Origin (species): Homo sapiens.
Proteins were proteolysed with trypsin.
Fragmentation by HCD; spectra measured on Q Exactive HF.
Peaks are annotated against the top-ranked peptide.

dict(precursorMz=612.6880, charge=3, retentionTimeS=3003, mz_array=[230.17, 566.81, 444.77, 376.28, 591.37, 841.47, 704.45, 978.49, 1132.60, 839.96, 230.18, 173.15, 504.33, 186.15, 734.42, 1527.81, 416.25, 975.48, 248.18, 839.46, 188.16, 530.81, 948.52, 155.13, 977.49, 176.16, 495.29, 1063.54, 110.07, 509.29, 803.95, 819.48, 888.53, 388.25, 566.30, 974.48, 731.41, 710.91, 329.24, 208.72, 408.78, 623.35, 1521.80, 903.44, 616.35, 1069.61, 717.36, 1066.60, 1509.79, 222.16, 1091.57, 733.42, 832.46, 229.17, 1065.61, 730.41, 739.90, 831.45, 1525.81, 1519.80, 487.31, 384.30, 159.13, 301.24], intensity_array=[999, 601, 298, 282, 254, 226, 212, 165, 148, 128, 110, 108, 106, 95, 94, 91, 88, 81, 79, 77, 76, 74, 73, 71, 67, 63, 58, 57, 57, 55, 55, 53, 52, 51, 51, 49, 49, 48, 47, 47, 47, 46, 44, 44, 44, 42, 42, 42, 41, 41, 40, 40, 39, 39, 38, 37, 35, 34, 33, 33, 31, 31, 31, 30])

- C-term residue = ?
  Lysine, i.e. K.

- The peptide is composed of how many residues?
  9 amino acid residues.

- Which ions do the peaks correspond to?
  m/z 376.28: y1
m/z 504.33: y2
m/z 591.37: y3
m/z 704.45: y4
m/z 819.48: y5
m/z 948.52: y6
m/z 1063.54: y7
m/z 710.91: y8++
m/z 416.25: b1
m/z 888.53: b3
m/z 444.77: b3++
m/z 509.29: b4++
m/z 1132.60: b5
m/z 566.81: b5++
m/z 623.35: b6++
m/z 487.31: y2-NH3
m/z 388.25: a1
m/z 717.36: int K(+229.16)DED
m/z 230.17: cleaved tag

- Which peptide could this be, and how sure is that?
  (+229.16)-WK(+229.16)DEDISQK(+229.16) - high, 99%

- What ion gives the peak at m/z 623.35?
  The identity of the m/z 623.35 peak is b6++: the first 6 residues (WKDEDI), charge 2+.

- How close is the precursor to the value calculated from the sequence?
  m/z (calc) = 612.6872; error = +1.3 ppm.

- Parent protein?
  Holocytochrome c-type synthase (HCCS, P53701), residues 137 to 145.